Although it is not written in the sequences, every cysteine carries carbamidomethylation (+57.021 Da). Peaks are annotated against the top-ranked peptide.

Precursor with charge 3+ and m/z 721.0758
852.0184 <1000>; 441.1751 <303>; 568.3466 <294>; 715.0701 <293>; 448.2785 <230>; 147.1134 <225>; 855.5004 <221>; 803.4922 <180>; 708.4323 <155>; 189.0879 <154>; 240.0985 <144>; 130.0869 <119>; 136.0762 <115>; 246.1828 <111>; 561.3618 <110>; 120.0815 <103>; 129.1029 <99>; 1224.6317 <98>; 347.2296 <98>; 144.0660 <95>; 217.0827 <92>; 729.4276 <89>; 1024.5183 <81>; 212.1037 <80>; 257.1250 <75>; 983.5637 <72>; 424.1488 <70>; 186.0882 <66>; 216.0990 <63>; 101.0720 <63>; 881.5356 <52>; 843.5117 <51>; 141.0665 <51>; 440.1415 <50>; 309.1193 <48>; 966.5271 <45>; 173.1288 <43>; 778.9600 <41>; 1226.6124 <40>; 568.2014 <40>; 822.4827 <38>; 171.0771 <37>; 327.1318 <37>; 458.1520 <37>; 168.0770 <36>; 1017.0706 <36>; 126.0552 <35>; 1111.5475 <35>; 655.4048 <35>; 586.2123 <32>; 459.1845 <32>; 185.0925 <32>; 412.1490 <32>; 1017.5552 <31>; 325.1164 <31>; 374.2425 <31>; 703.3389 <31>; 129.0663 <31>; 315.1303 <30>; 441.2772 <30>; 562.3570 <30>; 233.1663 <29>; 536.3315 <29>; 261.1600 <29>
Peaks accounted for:
147.1134,y1 +K
246.1828,y2 +V
374.2425,y3 +Q
441.2772,y8^2
803.4922,y15^2
852.0184,y16^2 +P
1017.0706,y20^2
186.0882,b2 +QG
257.1250,b3 +A
459.1845,b5 +SD
129.1029,y1-H2O
130.0869,y1-NH3
843.5117,y16-NH3^2
168.0770,b2-H2O
240.0985,b3-NH3
327.1318,b4-NH3
441.1751,b5-H2O
101.0720,a1
715.0701,p-H2O^3
129.0663,internal GA
216.0990,internal GAS
Best match: QGASDPPTVASRLPPVTLQVK
Confidence: very likely, 90%
Other possibilities: none found
PTMs: none; Share of listed intensity explained: 49%; Bond coverage: 9 of 20; Source protein: Ladinin-1 (LAD1, O00515); Location: 324-344; Precursor neutral mass: 2160.206 Da; Order not shown by the fragments: S4-D5, P7-L13, P14-L18

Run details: Sample species: Homo sapiens. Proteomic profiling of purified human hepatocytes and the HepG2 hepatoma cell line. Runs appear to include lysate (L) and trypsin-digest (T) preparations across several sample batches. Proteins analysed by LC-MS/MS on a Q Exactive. Sample conditions: method: Q Exactive, LC-MS/MS. The enzyme used for digestion was trypsin. Fragmentation by HCD.